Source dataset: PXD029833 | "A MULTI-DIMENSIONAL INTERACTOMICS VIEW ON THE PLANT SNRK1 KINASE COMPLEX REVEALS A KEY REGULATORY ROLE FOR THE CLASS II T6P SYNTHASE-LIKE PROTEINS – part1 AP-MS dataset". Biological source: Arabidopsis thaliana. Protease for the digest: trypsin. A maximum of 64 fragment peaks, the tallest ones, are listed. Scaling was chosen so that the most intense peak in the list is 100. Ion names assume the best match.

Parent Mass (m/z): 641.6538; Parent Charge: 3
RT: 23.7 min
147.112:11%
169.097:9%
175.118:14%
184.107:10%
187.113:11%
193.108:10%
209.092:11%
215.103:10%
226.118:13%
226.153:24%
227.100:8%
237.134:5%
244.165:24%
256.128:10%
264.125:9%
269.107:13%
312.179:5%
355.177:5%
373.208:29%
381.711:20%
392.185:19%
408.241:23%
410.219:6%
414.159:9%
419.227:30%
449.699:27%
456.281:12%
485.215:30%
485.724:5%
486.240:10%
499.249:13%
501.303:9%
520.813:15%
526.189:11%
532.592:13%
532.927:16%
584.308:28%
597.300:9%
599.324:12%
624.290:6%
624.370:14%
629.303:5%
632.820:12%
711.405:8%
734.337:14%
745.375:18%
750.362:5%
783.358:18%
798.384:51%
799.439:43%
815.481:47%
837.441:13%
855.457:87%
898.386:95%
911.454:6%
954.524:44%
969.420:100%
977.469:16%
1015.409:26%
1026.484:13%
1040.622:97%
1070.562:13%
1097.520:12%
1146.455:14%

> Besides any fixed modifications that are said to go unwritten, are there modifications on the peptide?
Yes, the peptide carries deamidation on N12.

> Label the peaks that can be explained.
147.11  y1+
373.21  y3+
597.30  y5+
783.36  y7+
392.19  y7++
898.39  y8+
449.70  y8++
969.42  y9+
485.22  y9++
734.34  y15++
456.28  b4+
624.37  b6+
711.41  b7+
855.46  b9+
954.52  b10+
837.44  b9-H2O+
419.23  b9-H2O++
169.10  internal PA
209.09  internal PE-H2O
215.10  internal VD
227.10  internal PE
256.13  internal PAS
499.25  internal PASSGV

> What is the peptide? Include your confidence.
1) KVDLPASSGVAN[Deamidated]GESHPEK: 98%